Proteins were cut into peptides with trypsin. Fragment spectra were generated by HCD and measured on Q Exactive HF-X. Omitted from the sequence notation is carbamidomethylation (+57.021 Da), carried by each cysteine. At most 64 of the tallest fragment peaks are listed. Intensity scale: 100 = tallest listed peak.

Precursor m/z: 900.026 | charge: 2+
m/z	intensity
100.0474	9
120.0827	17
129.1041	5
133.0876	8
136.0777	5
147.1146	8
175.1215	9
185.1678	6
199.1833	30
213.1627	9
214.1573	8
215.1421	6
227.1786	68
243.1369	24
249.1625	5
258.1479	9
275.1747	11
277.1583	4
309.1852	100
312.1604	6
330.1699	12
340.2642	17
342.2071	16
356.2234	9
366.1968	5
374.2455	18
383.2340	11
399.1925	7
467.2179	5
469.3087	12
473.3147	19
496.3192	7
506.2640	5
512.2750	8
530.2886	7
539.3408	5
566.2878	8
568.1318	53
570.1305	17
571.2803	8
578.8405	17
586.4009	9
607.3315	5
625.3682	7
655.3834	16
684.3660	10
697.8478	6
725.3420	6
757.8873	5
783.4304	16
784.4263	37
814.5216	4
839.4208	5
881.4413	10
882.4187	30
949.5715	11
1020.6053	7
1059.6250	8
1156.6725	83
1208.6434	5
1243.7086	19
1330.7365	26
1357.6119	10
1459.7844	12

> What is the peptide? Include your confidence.
LLLESSPGSTEVIVVQK
Posterior probability: 0.99

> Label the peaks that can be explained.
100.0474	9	?
120.0827	17	?
129.1041	5	y1-H2O
133.0876	8	?
136.0777	5	?
147.1146	8	y1
175.1215	9	?
185.1678	6	?
199.1833	30	a2
213.1627	9	?
214.1573	8	?
215.1421	6	?
227.1786	68	b2
243.1369	24	?
249.1625	5	?
258.1479	9	y2-NH3
275.1747	11	y2
277.1583	4	?
309.1852	100	?
312.1604	6	int. LES-H2O
330.1699	12	int. LES
340.2642	17	b3
342.2071	16	int. EVI
356.2234	9	int. LLE
366.1968	5	?
374.2455	18	y3
383.2340	11	?
399.1925	7	?
467.2179	5	?
469.3087	12	b4
473.3147	19	y4
496.3192	7	?
506.2640	5	?
512.2750	8	?
530.2886	7	?
539.3408	5	?
566.2878	8	?
568.1318	53	?
570.1305	17	?
571.2803	8	int. PGSTEV
578.8405	17	y11++
586.4009	9	y5
607.3315	5	?
625.3682	7	b6-H2O
655.3834	16	?
684.3660	10	?
697.8478	6	?
725.3420	6	?
757.8873	5	?
783.4304	16	?
784.4263	37	?
814.5216	4	y7
839.4208	5	?
881.4413	10	?
882.4187	30	?
949.5715	11	?
1020.6053	7	?
1059.6250	8	y10
1156.6725	83	y11
1208.6434	5	?
1243.7086	19	y12
1330.7365	26	y13
1357.6119	10	?
1459.7844	12	y14